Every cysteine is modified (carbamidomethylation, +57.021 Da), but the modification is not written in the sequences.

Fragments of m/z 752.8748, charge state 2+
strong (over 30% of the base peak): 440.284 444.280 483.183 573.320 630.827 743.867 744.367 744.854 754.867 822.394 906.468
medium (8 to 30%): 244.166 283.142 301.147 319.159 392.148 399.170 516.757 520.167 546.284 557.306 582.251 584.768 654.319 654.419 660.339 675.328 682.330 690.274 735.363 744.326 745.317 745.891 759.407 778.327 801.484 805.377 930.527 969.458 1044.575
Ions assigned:
| m/z | ion |
|---|---|
| 444.28 | y4 |
| 483.18 | b5-NH3 |
| 573.32 | y5 |
| 582.25 | b6-NH3 |
| 660.34 | y11^2+ |
| 743.87 | parent-H2O^2+ |
| 744.37 | parent-NH3^2+ |
| 759.41 | y6 |
| 906.47 | y7 |
Best match: QGEQGVFWESPIK
Confidence in the match: 0.90
Other possibilities: n/a
Modifications: none; Elemental formula: C69H101N17O21; Theoretical neutral mass: 1503.7358 Da; Matched intensity: 38%; Cleavages seen: 5 of 12; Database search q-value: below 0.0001; Residues the ladder does not order: Q1-G2, E3-V6, S10-K13

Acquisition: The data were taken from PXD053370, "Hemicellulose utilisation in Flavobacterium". The sample material stems from Flavobacterium sp. F52. Sample details: strain: DSM2064 (UW101); material: whole cells; medium: minimal A medium with xyloglucan. The protease used was trypsin. MS used: Orbitrap Fusion.